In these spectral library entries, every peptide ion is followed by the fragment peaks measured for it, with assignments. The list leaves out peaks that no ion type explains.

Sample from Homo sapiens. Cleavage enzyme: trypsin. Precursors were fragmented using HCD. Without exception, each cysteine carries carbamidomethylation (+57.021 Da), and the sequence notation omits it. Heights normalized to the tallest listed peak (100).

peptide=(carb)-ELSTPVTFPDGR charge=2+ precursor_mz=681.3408
102.055 / 7% "imm(E)", 120.081 / 6% "imm(F)", 145.061 / 10% "a1",
169.133 / 8% "int PV-CO", 173.056 / 68% "b1", 175.119 / 7% "y1",
197.129 / 6% "int PV", 232.141 / 34% "y2", 280.166 / 8% "int TPV-H2O",
286.140 / 20% "b2", 298.176 / 8% "int TPV", 355.161 / 30% "b3-H2O",
427.196 / 8% "y4-NH3", 444.220 / 17% "y4", 444.734 / 5% "y8^2+",
456.211 / 7% "b4-H2O", 486.256 / 4% "y9-H2O^2+", 591.290 / 11% "y5",
692.337 / 26% "y6", 791.408 / 9% "y7", 888.459 / 100% "y8",
989.502 / 10% "y9", 1076.532 / 12% "y10"
Estimated confidence: confident, 99%